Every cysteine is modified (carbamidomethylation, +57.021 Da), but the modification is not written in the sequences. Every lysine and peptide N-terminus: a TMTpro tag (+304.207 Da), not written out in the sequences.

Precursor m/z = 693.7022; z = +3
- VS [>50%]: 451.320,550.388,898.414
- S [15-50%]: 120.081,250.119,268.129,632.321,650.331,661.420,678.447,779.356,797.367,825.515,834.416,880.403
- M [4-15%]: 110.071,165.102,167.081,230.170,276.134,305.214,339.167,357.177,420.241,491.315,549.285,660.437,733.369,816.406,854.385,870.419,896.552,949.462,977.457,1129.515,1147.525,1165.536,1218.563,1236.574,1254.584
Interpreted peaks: y1 +K at 451.320, y2 +V at 550.388, y3 +Q at 678.447, y4 +F at 825.515, y5 +A at 896.552, b1 +D at 420.241, b2 +E at 549.285, b3 +T at 650.331, b4 +M[Oxidation] at 797.367, b5 +T at 898.414, b9 at 1254.584, y3-18 at 660.437, y3-17 at 661.420, b3-18 at 632.321, b4-64 at 733.369, b4-18 at 779.356, b5-64 at 834.416, b5-18 at 880.403, b6-18 at 977.457, b8-18 at 1165.536, b9-18 at 1236.574, a5 at 870.419, int FQ at 276.134, int PSTA at 357.177, immonium F at 120.081, intact tag at 305.214
Potential peptides: {"DETM[Oxidation]TPSTAFQVK": "99%"}
Calculated monoisotopic mass: 2078.0851 Da
Error: -0.2 ppm
Share of listed intensity explained: 83%
Bonds covered: 10 of 12
Source protein: Contactin-1 (Cntn1, Q63198)
Residues: 773-785
Species: Rattus norvegicus
Order not fixed by the main ion series: P6-T8

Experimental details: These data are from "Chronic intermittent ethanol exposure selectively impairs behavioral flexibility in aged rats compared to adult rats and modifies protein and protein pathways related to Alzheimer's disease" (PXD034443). The sample under study is from Rattus norvegicus. Conditions of this sample: material: hippocampus; time: young adult (8 weeks old at start); tmt mix: ethanol gavage and water gavage rats; fraction: 22. Protease: trypsin. Tandem mass spectra were obtained on Q Exactive HF.